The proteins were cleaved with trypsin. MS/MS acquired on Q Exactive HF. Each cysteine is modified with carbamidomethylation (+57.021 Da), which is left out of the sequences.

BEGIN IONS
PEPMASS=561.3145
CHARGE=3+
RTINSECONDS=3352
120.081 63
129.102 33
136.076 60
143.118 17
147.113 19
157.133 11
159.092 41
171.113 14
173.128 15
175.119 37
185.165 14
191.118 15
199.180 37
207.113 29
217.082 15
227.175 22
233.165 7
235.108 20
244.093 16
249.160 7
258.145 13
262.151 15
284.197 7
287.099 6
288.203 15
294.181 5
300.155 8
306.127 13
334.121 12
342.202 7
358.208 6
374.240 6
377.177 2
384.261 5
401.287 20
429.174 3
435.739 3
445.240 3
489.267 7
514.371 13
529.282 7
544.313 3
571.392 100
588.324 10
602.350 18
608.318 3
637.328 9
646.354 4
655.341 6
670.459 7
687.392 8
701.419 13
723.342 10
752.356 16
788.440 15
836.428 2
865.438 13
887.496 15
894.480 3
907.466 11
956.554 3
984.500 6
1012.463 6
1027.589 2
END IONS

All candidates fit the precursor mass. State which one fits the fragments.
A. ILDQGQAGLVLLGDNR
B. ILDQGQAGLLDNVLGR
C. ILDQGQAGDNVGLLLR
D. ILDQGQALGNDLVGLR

Answer C: ILDQGQAGDNVGLLLR. Matched b and y ions stand at 7 for A, 6 for B, 12 for C and 7 for D.

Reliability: 0.99
Explained peaks: [(571.392, "y5"), (199.180, "a2"), (175.119, "y1"), (227.175, "b2"), (401.287, "y3"), (244.093, "internal-AGD"), (288.203, "y2"), (514.371, "y4"), (637.328, "b6-H2O"), (670.459, "y6"), (342.202, "b3"), (284.197, "internal-GLL"), (655.341, "b6"), (287.099, "internal-GDN"), (1012.463, "b10"), (384.261, "y3-NH3"), (956.554, "y9"), (429.174, "internal-DQGQ"), (1027.589, "y10")]